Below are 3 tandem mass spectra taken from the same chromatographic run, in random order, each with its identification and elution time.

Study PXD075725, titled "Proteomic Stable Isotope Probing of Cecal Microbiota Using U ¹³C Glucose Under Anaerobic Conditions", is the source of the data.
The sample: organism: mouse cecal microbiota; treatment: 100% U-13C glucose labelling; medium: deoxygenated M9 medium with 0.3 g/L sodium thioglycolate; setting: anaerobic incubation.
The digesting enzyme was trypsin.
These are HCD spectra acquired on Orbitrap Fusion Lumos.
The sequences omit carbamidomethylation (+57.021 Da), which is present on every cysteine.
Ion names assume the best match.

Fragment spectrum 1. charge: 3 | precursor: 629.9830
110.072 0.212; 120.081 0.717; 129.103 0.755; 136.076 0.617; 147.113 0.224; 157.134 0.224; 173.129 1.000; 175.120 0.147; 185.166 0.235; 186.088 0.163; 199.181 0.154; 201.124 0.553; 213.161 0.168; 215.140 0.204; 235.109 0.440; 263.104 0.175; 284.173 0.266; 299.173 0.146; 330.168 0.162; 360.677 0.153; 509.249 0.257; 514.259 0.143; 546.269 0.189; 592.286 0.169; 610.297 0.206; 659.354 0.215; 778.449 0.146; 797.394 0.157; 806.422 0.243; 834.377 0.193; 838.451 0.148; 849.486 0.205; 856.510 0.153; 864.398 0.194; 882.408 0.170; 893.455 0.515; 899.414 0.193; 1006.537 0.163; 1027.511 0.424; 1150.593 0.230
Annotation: 147.113 (y(1) +K), 284.173 (y(2) +H), 546.269 (y(4) +FD), 659.354 (y(5) +L), 806.422 (y(6) +F), 893.455 (y(7) +S), 1006.537 (y(8) +L), 1150.593 (y(10) +GS), 509.249 (b(6)), 610.297 (b(7) +T), 882.408 (b(10) +QGS), 129.103 (y(1)-H2O), 592.286 (b(7)-H2O), 360.677 (b(8)-H2O 2+), 864.398 (b(10)-H2O), 110.072 (Imm-H), 120.081 (Imm-F)
Peptide: HGGSLGTQGSLSFLFDHK
Est. probability: 99%
Elution time: 50.2 minutes

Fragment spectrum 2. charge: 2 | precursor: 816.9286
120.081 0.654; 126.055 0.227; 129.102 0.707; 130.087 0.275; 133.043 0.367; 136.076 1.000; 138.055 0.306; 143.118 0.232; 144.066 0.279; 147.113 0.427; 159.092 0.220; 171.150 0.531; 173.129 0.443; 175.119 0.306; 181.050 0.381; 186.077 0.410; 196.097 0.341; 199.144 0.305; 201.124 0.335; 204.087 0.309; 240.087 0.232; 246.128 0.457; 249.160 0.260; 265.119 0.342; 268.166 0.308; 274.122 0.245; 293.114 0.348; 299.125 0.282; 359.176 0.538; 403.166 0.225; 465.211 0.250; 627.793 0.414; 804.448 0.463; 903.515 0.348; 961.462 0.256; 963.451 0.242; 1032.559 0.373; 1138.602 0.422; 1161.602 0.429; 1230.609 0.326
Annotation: 147.113 (y(1) +K), 804.448 (y(8)), 903.515 (y(9) +V), 1032.559 (y(10) +E), 1161.602 (y(11) +E), 199.144 (b(2) +VV), 359.176 (b(3) +C), 129.102 (y(1)-H2O), 130.087 (y(1)-NH3), 171.150 (a(2)), 403.166 (int(CLE)), 133.043 (Imm-C(cam))
Peptide: VVCLEEVTTVADGIK
Est. probability: 99%
Elution time: 61.3 minutes

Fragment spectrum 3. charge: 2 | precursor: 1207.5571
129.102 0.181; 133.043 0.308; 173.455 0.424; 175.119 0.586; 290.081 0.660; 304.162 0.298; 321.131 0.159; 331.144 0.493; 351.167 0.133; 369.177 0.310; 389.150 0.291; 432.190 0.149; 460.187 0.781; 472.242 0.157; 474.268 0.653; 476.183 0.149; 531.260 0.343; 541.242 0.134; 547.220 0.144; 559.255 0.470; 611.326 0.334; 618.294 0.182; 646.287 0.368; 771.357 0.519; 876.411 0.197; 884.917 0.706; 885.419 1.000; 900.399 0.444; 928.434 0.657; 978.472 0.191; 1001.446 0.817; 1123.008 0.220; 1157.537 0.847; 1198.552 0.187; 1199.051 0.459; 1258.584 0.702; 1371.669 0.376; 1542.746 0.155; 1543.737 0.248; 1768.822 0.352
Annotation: 175.119 (y(1) +R), 304.162 (y(2) +E), 474.268 (y(4) +GI), 611.326 (y(5) +H), 771.357 (y(6) +C), 900.399 (y(7) +E), 1001.446 (y(8) +T), 1157.537 (y(10) +GV), 1258.584 (y(11) +T), 1371.669 (y(12) +L), 1542.746 (y(14) +GN), 1768.822 (y(16) +PE), 884.917 (y(16) 2+), 928.434 (y(17) 2+ +S), 331.144 (b(3) +GLC), 460.187 (b(4) +E), 559.255 (b(5) +V), 646.287 (b(6) +S), 876.411 (y(16)-NH3 2+), 541.242 (b(5)-H2O), 432.190 (a(4)), 531.260 (a(5)), 618.294 (a(6)), 1198.552 (parent-H2O 2+), 1199.051 (parent-NH3 2+), 290.081 (int(CE)), 389.150 (int(CEV)), 476.183 (int(CEVS)), 133.043 (Imm-C(cam)), 885.419 (y(16) 2+ M+1), 1543.737 (y(14) M+1)
Peptide: GLCEVSPEGNLTGVTECHGIER
Est. probability: 99%
Elution time: 41.9 minutes